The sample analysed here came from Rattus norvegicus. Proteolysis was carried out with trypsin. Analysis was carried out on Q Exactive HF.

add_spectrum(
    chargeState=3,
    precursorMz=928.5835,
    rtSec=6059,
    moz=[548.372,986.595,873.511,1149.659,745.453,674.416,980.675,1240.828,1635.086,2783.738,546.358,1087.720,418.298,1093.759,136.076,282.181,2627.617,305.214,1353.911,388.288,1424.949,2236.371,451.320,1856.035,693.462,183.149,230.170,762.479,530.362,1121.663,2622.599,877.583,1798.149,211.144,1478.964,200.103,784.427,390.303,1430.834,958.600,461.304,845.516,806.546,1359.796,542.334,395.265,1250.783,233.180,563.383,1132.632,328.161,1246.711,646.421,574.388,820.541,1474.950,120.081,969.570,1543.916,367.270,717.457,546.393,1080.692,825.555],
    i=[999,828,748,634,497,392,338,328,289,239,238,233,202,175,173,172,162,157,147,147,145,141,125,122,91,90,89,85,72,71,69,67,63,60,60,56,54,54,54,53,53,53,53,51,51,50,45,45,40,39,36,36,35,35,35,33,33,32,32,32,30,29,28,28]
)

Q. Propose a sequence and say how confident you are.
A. (tmtpro)-LQQAQLYPIAIFIK(tmtpro)PK(tmtpro)
Certainty: 99%

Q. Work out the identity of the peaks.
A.
120.081: imm F
136.076: imm Y
183.149: internal PI-28
200.103: internal QA
211.144: internal PI
282.181: internal PIA
305.214: whole tag
328.161: internal QQA
390.303: a1
395.265: internal PIAI
418.298: b1
451.320: y1
530.362: y2-18
542.334: internal PIAIF
546.358: b2
546.393: internal IK(tmtpro)
548.372: y2
646.421: a3
674.416: b3
693.462: internal FIK(tmtpro)
717.457: a4
745.453: b4
806.546: internal IFIK(tmtpro)
845.516: a5
873.511: b5
958.600: a6
969.570: b6-17
980.675: y3
986.595: b6
1093.759: y4
1121.663: a7
1132.632: b7-17
1149.659: b7
1240.828: y5
1246.711: b8
1353.911: y6
1359.796: b9
1424.949: y7
1430.834: b10
1543.916: b11
1635.086: y9
1798.149: y10
2236.371: b14
2783.738: parent